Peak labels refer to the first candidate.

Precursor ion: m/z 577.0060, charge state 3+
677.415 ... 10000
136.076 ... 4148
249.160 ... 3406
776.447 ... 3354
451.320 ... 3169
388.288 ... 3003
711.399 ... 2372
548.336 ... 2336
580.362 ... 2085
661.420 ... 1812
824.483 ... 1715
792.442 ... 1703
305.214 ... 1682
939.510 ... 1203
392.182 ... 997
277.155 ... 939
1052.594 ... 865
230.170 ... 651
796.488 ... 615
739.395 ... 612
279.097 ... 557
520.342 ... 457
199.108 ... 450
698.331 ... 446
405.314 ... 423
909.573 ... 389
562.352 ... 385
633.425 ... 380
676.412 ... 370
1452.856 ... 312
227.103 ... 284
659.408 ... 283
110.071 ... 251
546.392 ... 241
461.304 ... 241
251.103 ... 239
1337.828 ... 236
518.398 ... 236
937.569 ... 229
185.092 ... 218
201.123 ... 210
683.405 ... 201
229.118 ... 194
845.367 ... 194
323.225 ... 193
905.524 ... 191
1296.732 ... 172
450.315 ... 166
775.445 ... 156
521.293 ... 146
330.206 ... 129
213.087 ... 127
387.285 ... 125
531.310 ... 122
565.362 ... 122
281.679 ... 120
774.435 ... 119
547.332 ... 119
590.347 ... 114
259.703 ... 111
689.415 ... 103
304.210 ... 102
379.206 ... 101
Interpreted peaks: 451.320 = y1 +K(tmtpro), 580.362 = y2 +E, 677.415 = y3 +P, 792.442 = y4 +D, 905.524 = y5 +I, 1337.828 = y6 +K(tmtpro), 1452.856 = y7 +D, 277.155 = b2 +LY, 392.182 = b3 +D, 824.483 = b4 +K(tmtpro), 937.569 = b5 +I, 1052.594 = b6 +D, 562.352 = y2-H2O, 281.679 = y2-H2O^2, 659.408 = y3-H2O, 330.206 = y3-H2O^2, 774.435 = y4-H2O, 249.160 = a2, 796.488 = a4, 909.573 = a5, 185.092 = internal DP-CO, 199.108 = internal PE-CO, 201.123 = internal ID-CO, 213.087 = internal DP, 227.103 = internal PE, 229.118 = internal ID, 251.103 = internal YD-CO, 279.097 = internal YD, 518.398 = internal K(tmtpro)I-CO, 520.342 = internal DK(tmtpro)-CO, 546.392 = internal K(tmtpro)I, 548.336 = internal DK(tmtpro), 661.420 = internal DK(tmtpro)I, 711.399 = internal YDK(tmtpro), 776.447 = internal DK(tmtpro)ID, 136.076 = immonium Y, 305.214 = tag ion
Shortlist:
#1 LYDK(tmtpro)IDPEK(tmtpro) | 99%
Modified residues: a TMTpro tag on K4 and a TMTpro tag on K9
Elemental formula: C67[13C]14H131N13[15N]4O23
Theoretical neutral mass: 1727.9955 Da
Mass error: +0.4 ppm
Backbone bonds with an ion: 7 of 8
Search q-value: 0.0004
Protein match: NADH:ubiquinone oxidoreductase subunit AB1 (Ndufab1, A0ABK0LEF7)
Position in protein: 89-97
Measured neutral mass: 1727.996 Da
Residues the ladder does not order: L1-Y2

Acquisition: Taxon: Rattus norvegicus. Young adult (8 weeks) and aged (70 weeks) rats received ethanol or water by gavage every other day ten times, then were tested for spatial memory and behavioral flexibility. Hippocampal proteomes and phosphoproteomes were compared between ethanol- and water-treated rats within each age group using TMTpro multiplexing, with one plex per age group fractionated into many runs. Sample conditions: material: hippocampus; time: young adult (8 weeks old at start); tmt mix: ethanol gavage and water gavage rats; fraction: 22. Protease for the digest: trypsin. Analysis was carried out on Q Exactive HF.